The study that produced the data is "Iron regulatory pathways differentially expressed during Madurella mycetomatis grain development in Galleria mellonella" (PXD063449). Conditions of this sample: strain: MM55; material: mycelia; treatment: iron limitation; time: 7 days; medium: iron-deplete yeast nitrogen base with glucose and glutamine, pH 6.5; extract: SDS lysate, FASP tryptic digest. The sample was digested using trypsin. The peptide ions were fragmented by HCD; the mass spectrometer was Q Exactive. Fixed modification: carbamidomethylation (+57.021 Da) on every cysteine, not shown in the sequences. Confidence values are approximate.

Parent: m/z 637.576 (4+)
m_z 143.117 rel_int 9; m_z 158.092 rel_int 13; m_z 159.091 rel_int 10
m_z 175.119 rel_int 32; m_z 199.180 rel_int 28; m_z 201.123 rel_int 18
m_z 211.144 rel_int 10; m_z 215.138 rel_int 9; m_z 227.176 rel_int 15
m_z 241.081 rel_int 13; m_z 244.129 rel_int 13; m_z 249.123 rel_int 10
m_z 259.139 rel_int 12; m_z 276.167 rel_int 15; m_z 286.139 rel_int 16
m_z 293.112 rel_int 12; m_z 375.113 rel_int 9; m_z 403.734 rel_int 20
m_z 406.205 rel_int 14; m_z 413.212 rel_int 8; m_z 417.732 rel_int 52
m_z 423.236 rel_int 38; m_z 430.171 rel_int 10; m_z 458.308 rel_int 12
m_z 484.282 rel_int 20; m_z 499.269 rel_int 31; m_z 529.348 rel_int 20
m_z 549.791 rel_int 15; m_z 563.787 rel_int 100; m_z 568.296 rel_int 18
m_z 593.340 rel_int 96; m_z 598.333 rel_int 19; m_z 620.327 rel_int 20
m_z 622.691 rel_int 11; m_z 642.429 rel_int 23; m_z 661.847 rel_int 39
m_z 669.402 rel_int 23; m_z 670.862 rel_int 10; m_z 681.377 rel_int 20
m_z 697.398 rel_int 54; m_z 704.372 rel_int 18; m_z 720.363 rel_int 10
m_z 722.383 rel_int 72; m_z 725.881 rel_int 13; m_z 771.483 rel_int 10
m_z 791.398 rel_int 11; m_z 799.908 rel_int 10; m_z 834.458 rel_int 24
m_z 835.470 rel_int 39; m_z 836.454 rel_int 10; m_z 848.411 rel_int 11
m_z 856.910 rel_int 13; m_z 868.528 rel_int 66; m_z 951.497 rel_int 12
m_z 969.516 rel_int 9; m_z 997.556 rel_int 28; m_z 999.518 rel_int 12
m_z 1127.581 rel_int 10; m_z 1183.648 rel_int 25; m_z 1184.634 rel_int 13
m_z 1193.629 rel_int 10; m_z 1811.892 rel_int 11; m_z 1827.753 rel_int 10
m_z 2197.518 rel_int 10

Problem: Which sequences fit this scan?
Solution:
1. LRVDNVHYELTQEDLEGLFTR, probability 99%

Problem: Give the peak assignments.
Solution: 158.092 [y1-NH3]; 175.119 [y1]; 215.138 [int(LT)]; 249.123 [int(FT)]; 259.139 [y2-NH3]; 276.167 [y2]; 293.112 [int(YE)]; 406.205 [y3-NH3]; 417.732 [b7²⁺]; 423.236 [y3]; 430.171 [int(HYE)]; 484.282 [b4]; 499.269 [b8²⁺]; 563.787 [b9²⁺]; 593.340 [y5]; 598.333 [b5]; 620.327 [b10²⁺]; 661.847 [b11-H2O²⁺]; 669.402 [a6]; 697.398 [b6]; 704.372 [y6-H2O]; 722.383 [y6]; 725.881 [b12-H2O²⁺]; 834.458 [b7]; 835.470 [y7]; 848.411 [b14-NH3²⁺]; 856.910 [b14²⁺]

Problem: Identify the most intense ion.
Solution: The signal at m/z 563.787 is annotated b9²⁺: the first 9 residues (LRVDNVHYE), charge 2+.